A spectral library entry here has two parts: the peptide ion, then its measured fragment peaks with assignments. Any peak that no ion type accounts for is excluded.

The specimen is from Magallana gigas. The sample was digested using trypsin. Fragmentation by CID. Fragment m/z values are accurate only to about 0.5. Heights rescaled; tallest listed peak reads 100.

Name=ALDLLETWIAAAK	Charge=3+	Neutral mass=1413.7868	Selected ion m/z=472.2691
[157.16,5.69] a2
[185.14,9.63] b2
[289.29,5.75] y3
[300.25,2.37] b3
[330.38,6.10] y6++
[360.34,14.53] y4
[361.34,1.53] y4 13C
[378.89,5.70] b7++
[380.92,12.63] y7++
[413.29,3.86] b4
[445.40,3.76] y8++
[462.92,5.68] b8-H2O++
[492.92,4.93] y9-H2O++
[502.07,2.78] y9++
[526.32,9.64] b5
[527.33,1.95] b5 13C
[528.44,8.54] b9++
[549.52,3.94] y10-H2O++
[563.96,5.36] b10++
[599.54,2.22] b11++
[607.01,100.00] y11-H2O++
[616.01,9.91] y11++
[655.36,7.84] b6
[656.36,1.92] b6 13C
[659.42,6.80] y6
[660.43,2.22] y6 13C
[756.43,4.55] b7
[757.49,1.02] b7 13C
[760.46,3.91] y7
[761.50,1.01] y7 13C
[871.46,2.93] y8-H2O
[942.48,4.81] b8
[943.48,1.52] b8 13C
Certainty: confident